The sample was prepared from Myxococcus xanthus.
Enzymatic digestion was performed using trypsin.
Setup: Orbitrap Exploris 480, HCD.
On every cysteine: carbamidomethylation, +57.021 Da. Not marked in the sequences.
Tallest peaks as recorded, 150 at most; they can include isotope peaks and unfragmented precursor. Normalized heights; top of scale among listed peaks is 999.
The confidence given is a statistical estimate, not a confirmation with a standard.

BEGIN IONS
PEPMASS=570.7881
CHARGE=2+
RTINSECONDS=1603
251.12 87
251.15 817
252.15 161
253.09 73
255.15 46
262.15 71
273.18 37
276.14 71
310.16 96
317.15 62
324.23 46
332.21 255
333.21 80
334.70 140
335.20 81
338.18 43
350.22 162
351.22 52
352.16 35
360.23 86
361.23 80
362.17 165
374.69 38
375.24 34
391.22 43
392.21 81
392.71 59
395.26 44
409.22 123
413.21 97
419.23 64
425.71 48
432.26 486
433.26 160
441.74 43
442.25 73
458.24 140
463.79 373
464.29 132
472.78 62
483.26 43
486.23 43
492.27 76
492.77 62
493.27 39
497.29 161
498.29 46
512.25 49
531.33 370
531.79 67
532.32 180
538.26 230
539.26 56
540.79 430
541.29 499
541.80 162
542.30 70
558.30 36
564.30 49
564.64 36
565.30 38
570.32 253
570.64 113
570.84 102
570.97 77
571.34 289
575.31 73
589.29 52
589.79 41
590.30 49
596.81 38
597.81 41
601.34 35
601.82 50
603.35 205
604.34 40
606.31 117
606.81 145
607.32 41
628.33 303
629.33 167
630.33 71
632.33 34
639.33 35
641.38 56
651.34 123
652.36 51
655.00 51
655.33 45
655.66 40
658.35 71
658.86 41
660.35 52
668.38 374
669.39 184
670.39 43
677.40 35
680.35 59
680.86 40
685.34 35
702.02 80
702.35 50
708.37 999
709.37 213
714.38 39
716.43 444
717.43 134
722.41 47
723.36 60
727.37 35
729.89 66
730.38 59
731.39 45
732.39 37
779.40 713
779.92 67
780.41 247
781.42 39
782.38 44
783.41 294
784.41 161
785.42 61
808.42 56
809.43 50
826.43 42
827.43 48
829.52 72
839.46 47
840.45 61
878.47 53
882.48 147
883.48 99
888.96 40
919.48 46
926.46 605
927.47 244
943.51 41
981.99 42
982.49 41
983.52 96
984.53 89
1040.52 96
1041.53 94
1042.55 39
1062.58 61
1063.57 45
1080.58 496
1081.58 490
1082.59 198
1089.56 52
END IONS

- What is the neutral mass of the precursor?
  The value is 1139.562 Da, the product of (m/z − 1.00728) and 2.

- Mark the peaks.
  338.18: y2 +YR
409.22: y3 +A
538.26: y4 +E
651.34: y5 +L
708.37: y6 +G
779.40: y7 +A
362.17: b3 +DVF
276.14: int. FAG
539.26: y4 iso1
709.37: y6 iso1
780.41: y7 iso1

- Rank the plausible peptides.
  - DVFAGLEAYR - 0.99
Looks chimeric with: HLVFMPTVDHVGISR (3+, m/z 569.97): b2 251.15, y2 262.15, b3 350.22, y3 375.24, y4 432.26, b4 497.29, y5 531.33, b5 628.33, y6 668.38, y7 783.41, b7 826.43, y8 882.48, b9 1040.52, y10 1080.58